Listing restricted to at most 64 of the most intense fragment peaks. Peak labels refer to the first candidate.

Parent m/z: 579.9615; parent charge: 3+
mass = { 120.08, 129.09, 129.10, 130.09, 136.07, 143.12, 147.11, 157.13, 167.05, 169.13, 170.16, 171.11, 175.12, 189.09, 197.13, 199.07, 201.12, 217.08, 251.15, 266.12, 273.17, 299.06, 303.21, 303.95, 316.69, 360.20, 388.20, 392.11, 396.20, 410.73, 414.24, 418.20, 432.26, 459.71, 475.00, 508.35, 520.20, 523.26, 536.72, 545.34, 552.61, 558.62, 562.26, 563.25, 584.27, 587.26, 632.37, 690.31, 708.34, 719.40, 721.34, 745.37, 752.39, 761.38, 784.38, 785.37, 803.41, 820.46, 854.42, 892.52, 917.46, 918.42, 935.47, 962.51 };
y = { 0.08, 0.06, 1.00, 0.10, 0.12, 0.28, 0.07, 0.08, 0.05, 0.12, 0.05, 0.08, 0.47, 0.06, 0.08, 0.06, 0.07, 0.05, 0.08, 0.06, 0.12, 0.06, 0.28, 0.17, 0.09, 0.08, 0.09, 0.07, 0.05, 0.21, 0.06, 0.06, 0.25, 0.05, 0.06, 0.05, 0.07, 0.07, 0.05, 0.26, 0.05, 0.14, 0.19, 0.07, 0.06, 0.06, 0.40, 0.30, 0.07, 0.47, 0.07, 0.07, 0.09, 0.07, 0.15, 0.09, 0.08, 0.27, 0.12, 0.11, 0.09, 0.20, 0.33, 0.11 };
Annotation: 175.12 is y1, 303.21 is y2, 432.26 is y3, 545.34 is y4, 273.17 is y4^2, 632.37 is y5, 316.69 is y5^2, 719.40 is y6, 360.20 is y6^2, 820.46 is y7, 410.73 is y7^2, 935.47 is y8, 784.38 is y13^2, 171.11 is b2, 414.24 is b4, 690.31 is b6, 803.41 is b7, 918.42 is b8, 459.71 is b8^2, 917.46 is y8-H2O, 752.39 is y13-CH4SO^2, 785.37 is b7-H2O, 854.42 is b8-CH4SO, 143.12 is a2, 558.62 is prec-CH4SO^3, 189.09 is int. TS, 199.07 is int. DT-H2O, 201.12 is int. SI, 217.08 is int. DT, 392.11 is int. DM(+15.99)E
Putative peptide: GLKDM(+15.99)ELDTSSIEKR (near certain)
Chemical formula: C71H124N20O28S | Calculated mass: 1736.8615 Da | Error: +0.7 ppm | Taxon: Mus musculus | Precursor neutral mass: 1736.863 Da

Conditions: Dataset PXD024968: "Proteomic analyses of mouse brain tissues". Species of origin: Mus musculus. Digestion of the proteins employed trypsin. MS/MS on Q Exactive HF, fragmentation by HCD.